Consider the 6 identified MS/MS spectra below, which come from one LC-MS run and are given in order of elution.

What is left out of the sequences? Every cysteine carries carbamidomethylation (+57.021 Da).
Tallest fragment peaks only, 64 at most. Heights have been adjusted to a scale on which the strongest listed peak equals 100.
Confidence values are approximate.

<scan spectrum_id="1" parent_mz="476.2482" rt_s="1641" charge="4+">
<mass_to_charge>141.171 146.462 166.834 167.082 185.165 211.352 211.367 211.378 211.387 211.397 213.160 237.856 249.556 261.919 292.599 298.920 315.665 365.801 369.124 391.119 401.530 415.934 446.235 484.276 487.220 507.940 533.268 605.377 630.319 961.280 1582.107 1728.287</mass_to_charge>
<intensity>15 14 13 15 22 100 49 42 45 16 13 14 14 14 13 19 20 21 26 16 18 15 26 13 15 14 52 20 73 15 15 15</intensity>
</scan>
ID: IVLAHAPGAEPSEPSSPSR
Confidence in the match: good
Alternative assignments: none close
Peak labels: 185.165 a2, 213.160 b2, 315.665 y6++, 446.235 y4, 533.268 y5, 605.377 b6, 630.319 y6

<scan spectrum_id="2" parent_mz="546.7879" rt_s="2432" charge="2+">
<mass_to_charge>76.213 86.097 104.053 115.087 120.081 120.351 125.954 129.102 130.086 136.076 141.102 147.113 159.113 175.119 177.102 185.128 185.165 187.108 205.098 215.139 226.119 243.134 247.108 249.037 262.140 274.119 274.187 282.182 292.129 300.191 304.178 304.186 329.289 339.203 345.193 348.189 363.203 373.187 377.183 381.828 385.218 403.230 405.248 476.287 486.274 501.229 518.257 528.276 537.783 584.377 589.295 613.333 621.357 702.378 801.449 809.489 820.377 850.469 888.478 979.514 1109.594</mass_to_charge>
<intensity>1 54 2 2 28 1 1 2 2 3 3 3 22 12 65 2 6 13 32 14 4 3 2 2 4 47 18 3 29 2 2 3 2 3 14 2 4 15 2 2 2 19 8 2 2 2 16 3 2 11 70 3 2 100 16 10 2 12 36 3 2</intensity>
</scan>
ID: GFSVIADEVR
Confidence in the match: firm
Alternative assignments: none close
Peak labels: 86.097 immonium L/I, 120.081 immonium F, 159.113 int(SV-CO), 175.119 y1, 177.102 a2, 185.128 int(IA), 187.108 int(SV), 205.098 b2, 274.119 b3-H2O, 274.187 y2, 282.182 int(SVI-H2O), 292.129 b3, 300.191 int(SVI), 373.187 b4-H2O, 385.218 y3-H2O, 403.230 y3, 486.274 b5-H2O, 501.229 y4-NH3, 518.257 y4, 537.783 precursor-H2O++, 589.295 y5, 702.378 y6, 801.449 y7, 888.478 y8

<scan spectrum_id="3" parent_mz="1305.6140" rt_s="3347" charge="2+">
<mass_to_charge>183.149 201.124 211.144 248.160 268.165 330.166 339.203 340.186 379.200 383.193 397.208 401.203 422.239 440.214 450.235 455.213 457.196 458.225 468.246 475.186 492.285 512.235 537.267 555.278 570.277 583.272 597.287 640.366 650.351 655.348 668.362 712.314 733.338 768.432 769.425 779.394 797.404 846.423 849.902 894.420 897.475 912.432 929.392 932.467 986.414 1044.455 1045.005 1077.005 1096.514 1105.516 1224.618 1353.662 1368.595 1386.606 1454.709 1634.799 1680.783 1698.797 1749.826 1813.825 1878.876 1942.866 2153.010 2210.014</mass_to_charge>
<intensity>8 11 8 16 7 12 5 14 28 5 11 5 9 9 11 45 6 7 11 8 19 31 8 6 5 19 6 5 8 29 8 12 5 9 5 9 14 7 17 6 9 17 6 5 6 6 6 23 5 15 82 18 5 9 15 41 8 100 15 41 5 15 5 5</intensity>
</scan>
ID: SIEAGPLEDPM[Oxidation]TEPTEEIYLMTK
Confidence in the match: firm
Alternative assignments: none close
Peak labels: 183.149 int(PL-CO), 201.124 b2, 211.144 int(PL), 248.160 y2, 268.165 int(GPL), 330.166 b3, 339.203 int(AGPL), 340.186 int(PLE), 379.200 y3, 383.193 b4-H2O, 397.208 int(GPLE), 401.203 b4, 440.214 b5-H2O, 455.213 int(PLED), 457.196 int(EPTE), 458.225 b5, 475.186 int(PM[Oxidation]TE), 492.285 y4, 537.267 b6-H2O, 555.278 b6, 570.277 int(PTEEI), 640.366 a7, 650.351 b7-H2O, 655.348 y5, 668.362 b7, 733.338 int(PTEEIY), 768.432 y6, 779.394 b8-H2O, 797.404 b8, 849.902 y14++, 894.420 b9-H2O, 897.475 y7, 912.432 b9, 1045.005 y18-CH4SO++, 1077.005 y18++, 1096.514 y19-H2O++, 1105.516 y19++, 1224.618 y10, 1353.662 y11, 1368.595 b13-H2O, 1386.606 b13, 1454.709 y12, 1634.799 y14-CH4SO, 1680.783 y14-H2O, 1698.797 y14, 1749.826 y15-CH4SO, 1813.825 y15, 1878.876 y16-CH4SO, 1942.866 y16, 2153.010 y18, 2210.014 y19

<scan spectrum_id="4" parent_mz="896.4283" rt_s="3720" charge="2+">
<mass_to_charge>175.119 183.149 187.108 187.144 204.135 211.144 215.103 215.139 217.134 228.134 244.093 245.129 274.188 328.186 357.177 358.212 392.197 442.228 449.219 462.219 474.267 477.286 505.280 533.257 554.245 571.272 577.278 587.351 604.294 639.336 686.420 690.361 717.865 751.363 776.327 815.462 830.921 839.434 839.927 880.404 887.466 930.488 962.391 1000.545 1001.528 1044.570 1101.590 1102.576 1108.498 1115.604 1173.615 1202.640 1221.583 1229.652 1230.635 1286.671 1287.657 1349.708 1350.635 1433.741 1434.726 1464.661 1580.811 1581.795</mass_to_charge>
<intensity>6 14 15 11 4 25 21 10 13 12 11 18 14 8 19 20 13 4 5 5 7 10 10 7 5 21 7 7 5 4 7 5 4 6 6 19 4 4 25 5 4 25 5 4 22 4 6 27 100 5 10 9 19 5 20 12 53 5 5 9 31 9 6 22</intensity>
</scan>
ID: DVLNELPMEFAAEADK
Confidence in the match: firm
Alternative assignments: none close
Peak labels: 187.108 a2, 215.103 b2, 328.186 b3, 357.177 int(LNE), 442.228 b4, 462.219 y4, 533.257 y5, 554.245 b5-NH3, 571.272 b5, 604.294 y6, 751.363 y7, 880.404 y8, 1108.498 y10, 1221.583 y11, 1350.635 y12, 1464.661 y13
Probably co-isolated: LPFFGGATANEVLAEVR, charge 2, m/z 895.97; its peaks: 175.119 y1, 211.144 b2, 274.188 y2, 358.212 b3, 474.267 y4, 505.280 b4, 587.351 y5, 686.420 y6, 690.361 b7, 815.462 y7, 1000.545 y9, 1101.590 y10, 1229.652 y12, 1286.671 y13, 1433.741 y14, 1580.811 y15

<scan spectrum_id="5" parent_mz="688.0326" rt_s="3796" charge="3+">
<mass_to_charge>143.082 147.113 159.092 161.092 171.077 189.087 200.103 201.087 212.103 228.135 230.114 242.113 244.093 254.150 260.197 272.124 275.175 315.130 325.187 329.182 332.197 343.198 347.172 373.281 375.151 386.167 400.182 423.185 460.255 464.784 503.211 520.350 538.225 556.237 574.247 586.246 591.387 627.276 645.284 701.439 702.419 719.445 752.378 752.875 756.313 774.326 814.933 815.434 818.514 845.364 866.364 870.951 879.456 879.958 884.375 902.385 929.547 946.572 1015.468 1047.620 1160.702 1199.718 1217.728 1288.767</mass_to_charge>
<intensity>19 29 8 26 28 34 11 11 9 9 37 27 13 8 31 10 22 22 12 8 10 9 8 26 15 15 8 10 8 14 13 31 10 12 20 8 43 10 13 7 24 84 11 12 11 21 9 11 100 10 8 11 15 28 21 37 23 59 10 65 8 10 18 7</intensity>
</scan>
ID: STADQAAEAGLTQVQAFLLK
Confidence in the match: firm
Alternative assignments: none close
Peak labels: 143.082 int(AA), 147.113 y1, 161.092 a2, 171.077 b2-H2O, 189.087 b2, 200.103 int(QA), 201.087 int(AE), 212.103 int(TQ-H2O), 228.135 int(QV), 230.114 int(TQ), 242.113 b3-H2O, 244.093 int(DQ), 260.197 y2, 272.124 int(AAE), 315.130 int(ADQ), 325.187 int(LTQ-H2O), 329.182 int(TQV), 332.197 int(AFL), 343.198 int(LTQ), 347.172 int(QAF), 373.281 y3, 375.151 b4, 386.167 int(ADQA), 400.182 int(QAAE), 460.255 int(QAFL), 503.211 b5, 520.350 y4, 556.237 b6-H2O, 574.247 b6, 591.387 y5, 627.276 b7-H2O, 645.284 b7, 702.419 y6-NH3, 719.445 y6, 756.313 b8-H2O, 774.326 b8, 818.514 y7, 845.364 b9, 884.375 b10-H2O, 902.385 b10, 929.547 y8-NH3, 946.572 y8, 1015.468 b11, 1047.620 y9, 1160.702 y10, 1199.718 y11-H2O, 1217.728 y11, 1288.767 y12

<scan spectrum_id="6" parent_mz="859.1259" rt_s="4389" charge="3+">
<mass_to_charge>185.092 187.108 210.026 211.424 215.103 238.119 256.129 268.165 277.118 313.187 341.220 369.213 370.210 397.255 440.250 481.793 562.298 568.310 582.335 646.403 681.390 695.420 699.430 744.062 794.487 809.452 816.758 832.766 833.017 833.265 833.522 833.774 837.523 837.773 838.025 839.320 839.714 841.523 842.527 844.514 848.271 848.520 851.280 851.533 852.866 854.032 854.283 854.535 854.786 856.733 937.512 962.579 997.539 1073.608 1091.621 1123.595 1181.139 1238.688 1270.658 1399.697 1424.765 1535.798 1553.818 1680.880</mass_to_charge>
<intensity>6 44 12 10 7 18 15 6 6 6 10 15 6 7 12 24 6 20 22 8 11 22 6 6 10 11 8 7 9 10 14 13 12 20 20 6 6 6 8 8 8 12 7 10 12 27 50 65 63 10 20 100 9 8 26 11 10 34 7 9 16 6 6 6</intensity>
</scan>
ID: DVPSAIAQLQQWFEPAVLGQHLK
Confidence in the match: good
Alternative assignments: none close
Peak labels: 187.108 a2, 215.103 b2, 238.119 int(PSA-H2O), 256.129 int(PSA), 268.165 int(PAV), 313.187 int(IAQ), 341.220 int(AVLG), 369.213 int(PSAI), 370.210 int(QLQ), 397.255 y3, 440.250 int(PSAIA), 481.793 y9++, 568.310 int(PSAIAQ), 582.335 y5, 695.420 y6, 794.487 y7, 962.579 y9, 1073.608 y10-H2O, 1091.621 y10, 1181.139 y21++, 1238.688 y11, 1424.765 y12, 1535.798 y13-NH3, 1680.880 y14

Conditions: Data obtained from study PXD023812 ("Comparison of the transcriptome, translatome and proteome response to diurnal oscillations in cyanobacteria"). Derived from Synechocystis sp. PCC 6803 substr. GT-I. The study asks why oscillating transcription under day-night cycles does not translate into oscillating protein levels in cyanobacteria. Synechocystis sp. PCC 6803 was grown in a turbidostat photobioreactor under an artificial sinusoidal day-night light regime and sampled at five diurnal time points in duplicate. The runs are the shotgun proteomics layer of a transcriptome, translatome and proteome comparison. Experimental condition: strain: PCC 6803 substrain GT-I; material: cells; medium: BG-11; setting: turbidostat photobioreactor, artificial day-night light regime, 7% CO2. The protease used was trypsin. Fragmentation: HCD; instrument: Q Exactive HF.